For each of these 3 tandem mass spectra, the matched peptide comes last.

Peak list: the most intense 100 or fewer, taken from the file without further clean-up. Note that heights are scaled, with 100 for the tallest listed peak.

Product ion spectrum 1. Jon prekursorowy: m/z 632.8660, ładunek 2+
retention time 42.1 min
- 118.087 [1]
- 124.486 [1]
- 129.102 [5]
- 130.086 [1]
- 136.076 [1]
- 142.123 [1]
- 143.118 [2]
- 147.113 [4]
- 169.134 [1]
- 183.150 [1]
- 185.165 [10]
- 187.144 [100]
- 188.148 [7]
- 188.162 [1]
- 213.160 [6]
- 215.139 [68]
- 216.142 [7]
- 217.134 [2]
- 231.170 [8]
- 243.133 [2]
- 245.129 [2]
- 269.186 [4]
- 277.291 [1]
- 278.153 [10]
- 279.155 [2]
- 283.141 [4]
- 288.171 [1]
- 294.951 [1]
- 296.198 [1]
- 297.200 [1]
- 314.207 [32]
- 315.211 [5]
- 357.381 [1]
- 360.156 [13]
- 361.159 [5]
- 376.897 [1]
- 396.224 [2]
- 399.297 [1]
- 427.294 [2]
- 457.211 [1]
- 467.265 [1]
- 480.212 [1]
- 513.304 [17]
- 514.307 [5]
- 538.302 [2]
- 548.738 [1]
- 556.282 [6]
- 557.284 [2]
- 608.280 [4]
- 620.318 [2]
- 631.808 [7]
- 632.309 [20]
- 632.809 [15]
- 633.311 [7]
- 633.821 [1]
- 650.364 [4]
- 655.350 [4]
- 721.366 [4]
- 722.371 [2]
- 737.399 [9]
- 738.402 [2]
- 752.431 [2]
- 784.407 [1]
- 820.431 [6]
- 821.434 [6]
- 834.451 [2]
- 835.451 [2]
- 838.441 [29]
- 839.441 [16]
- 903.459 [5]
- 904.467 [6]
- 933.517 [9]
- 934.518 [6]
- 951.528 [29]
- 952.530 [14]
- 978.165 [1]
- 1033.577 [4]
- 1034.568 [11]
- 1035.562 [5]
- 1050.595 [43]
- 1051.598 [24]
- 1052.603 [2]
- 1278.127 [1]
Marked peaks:
187.144 → a2
215.139 → b2
1050.595 → y10
314.207 → b3
951.528 → y9
838.441 → y8
1051.598 → y10 M+1
513.304 → y5
839.441 → y8 M+1
952.530 → y9 M+1
1034.568 → b10
933.517 → y9-18
737.399 → y7
231.170 → y2
216.142 → b2 M+1
188.148 → a2 M+1
820.431 → y8-18
821.434 → y8-18 M+1
213.160 → y2-18
934.518 → y9-18 M+1
514.307 → y5 M+1
315.211 → b3 M+1
650.364 → y6
283.141 → int. PGQ
1033.577 → y10-17
738.402 → y7 M+1
427.294 → b4
1052.603 → y10 M+2
396.224 → int. PGQI
752.431 → b7
296.198 → b3-18
467.265 → y9-18(2+)
399.297 → a4
118.087 → y1
Assignment: TIVITSHPGQIV
Confidence: high
Measured neutral mass: 1263.717 Da; Residues whose order the peaks leave open: T1-I2, P8-Q10

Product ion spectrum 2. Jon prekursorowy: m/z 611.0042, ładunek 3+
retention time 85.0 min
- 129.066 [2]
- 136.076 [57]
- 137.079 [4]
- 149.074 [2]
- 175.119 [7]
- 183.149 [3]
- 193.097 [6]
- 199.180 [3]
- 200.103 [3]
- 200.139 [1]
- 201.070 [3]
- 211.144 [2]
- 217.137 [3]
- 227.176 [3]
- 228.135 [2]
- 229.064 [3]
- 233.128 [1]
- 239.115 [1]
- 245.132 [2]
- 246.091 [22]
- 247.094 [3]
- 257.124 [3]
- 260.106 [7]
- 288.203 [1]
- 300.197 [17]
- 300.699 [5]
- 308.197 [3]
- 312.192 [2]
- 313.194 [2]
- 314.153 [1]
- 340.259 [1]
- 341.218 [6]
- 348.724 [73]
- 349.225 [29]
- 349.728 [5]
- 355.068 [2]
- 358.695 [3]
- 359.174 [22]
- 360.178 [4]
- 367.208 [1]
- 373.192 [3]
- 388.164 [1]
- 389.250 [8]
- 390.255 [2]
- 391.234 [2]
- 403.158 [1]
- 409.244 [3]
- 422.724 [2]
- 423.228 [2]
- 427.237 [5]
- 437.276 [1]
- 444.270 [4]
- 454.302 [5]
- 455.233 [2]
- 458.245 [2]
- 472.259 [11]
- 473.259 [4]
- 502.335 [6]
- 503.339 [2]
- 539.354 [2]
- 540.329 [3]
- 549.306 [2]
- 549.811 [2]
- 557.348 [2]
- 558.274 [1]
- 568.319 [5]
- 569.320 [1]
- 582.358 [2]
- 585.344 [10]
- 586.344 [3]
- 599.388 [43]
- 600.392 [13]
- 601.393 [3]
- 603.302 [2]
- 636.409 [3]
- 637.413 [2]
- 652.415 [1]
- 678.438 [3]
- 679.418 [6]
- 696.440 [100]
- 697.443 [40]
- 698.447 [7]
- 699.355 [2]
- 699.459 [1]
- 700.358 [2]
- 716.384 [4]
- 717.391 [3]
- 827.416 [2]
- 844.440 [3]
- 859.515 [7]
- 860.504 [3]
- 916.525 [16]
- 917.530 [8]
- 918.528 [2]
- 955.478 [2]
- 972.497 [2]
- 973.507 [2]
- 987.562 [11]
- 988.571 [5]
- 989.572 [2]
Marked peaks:
696.440 → y6
348.724 → y6(2+)
136.076 → Y immonium
599.388 → y5
697.443 → y6 M+1
349.225 → y6(2+) M+1
246.091 → b2
359.174 → b3
300.197 → y5(2+)
916.525 → y8
600.392 → y5 M+1
472.259 → b4
987.562 → y9
585.344 → b5
917.530 → y8 M+1
389.250 → y3
175.119 → y1
260.106 → int. MQ
698.447 → y6 M+2
502.335 → y4
341.218 → int. NLI
679.418 → y6-17
300.699 → y5(2+) M+1
568.319 → b5-17
454.302 → int. NLIL
988.571 → y9 M+1
349.728 → y6(2+) M+2
360.178 → b3 M+1
137.079 → Y immonium M+1
473.259 → b4 M+1
716.384 → b6
586.344 → b5 M+1
227.176 → int. LI
183.149 → int. PI-28
373.192 → int. LMQ
229.064 → b2-17
308.197 → int. PPI
247.094 → b2 M+1
199.180 → int. LI-28
257.124 → int. QAG
409.244 → int. PPIT
200.103 → int. QA
844.440 → b7
217.137 → int. LM-28
717.391 → b6 M+1
601.393 → y5 M+2
455.233 → b4-17
972.497 → b9
549.811 → y10-18(2+) M+1
918.528 → y8 M+2
699.355 → b6-17
245.132 → int. LM
211.144 → int. PI
129.066 → int. AG
549.306 → y10-18(2+)
503.339 → y4 M+1
955.478 → b9-17
582.358 → y5-17
228.135 → int. NL
973.507 → b9 M+1
700.358 → b6-17 M+1
312.192 → int. PIT
989.572 → y9 M+2
390.255 → y3 M+1
557.348 → a5
827.416 → b7-17
340.259 → int. LIL
569.320 → b5-17 M+1
288.203 → y2
388.164 → int. MQAG
200.139 → int. NL-28
Assignment: MNLILMQAGYPPITIR
Confidence: high
Measured neutral mass: 1829.991 Da; Residues whose order the peaks leave open: M1-N2

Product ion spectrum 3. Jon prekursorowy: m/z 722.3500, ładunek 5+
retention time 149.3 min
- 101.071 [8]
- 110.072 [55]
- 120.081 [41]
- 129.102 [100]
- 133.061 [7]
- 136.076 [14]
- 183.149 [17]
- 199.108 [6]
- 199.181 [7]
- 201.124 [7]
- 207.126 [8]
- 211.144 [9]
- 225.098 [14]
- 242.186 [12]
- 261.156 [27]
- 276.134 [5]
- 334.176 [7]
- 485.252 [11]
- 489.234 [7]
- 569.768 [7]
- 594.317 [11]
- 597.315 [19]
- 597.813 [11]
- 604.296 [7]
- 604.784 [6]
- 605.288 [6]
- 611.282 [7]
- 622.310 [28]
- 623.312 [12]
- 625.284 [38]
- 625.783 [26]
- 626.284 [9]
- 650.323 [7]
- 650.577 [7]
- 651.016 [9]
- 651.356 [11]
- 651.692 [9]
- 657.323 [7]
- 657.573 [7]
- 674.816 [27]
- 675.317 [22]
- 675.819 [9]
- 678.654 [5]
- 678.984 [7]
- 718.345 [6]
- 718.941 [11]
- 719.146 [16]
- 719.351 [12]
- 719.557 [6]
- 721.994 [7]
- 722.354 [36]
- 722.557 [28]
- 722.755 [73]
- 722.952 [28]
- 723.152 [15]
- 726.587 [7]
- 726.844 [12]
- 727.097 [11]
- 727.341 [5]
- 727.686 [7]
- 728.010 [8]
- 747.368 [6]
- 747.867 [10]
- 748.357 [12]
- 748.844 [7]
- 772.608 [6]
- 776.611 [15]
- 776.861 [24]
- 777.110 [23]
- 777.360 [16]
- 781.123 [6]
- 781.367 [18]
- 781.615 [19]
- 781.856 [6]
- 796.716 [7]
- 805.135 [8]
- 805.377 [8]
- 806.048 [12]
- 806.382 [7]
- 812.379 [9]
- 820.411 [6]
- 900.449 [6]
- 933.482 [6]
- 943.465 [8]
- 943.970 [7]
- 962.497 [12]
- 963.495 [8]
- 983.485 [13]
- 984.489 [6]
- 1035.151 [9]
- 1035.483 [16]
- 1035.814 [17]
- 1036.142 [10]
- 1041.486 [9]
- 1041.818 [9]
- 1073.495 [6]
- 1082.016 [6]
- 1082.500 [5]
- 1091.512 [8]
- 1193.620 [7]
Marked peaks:
722.755 → p(5+) M+2
110.072 → H immonium
120.081 → F immonium
625.284 → b11(2+)
722.354 → p(5+)
722.557 → p(5+) M+1
622.310 → b5
722.952 → p(5+) M+3
674.816 → b12(2+)
261.156 → y2
625.783 → b11(2+) M+1
675.317 → b12(2+) M+1
597.315 → y10(2+)
719.146 → p-17(5+) M+1
136.076 → Y immonium
225.098 → b2
983.485 → y8
748.357 → b13(2+)
719.351 → b6
623.312 → b5 M+1
718.941 → p-17(5+)
485.252 → b4
597.813 → y10(2+) M+1
594.317 → a5
675.819 → b12(2+) M+2
626.284 → b11(2+) M+2
812.379 → b14(2+)
943.465 → y16(2+)
101.071 → Q immonium
727.686 → b19(3+)
489.234 → int. PLYD
133.061 → y1
943.970 → y16(2+) M+1
604.296 → b5-18
657.323 → y11-17(2+)
678.984 → b18(3+) M+1
1193.620 → y10
984.489 → y8 M+1
1082.016 → b19-18(2+)
820.411 → y7
1082.500 → b19-17(2+)
678.654 → b18(3+)
Assignment: HSLFHPEDTGQVFQVSHSFPHPLYDMSLLKN
Confidence: high
Measured neutral mass: 3606.714 Da; Residues whose order the peaks leave open: H1-S2, L3-F4, E7-Q11, S16-S18, P20-H21, P22-L23, D25-L29

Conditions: The sample comes from Homo sapiens. Precursors were fragmented using HCD.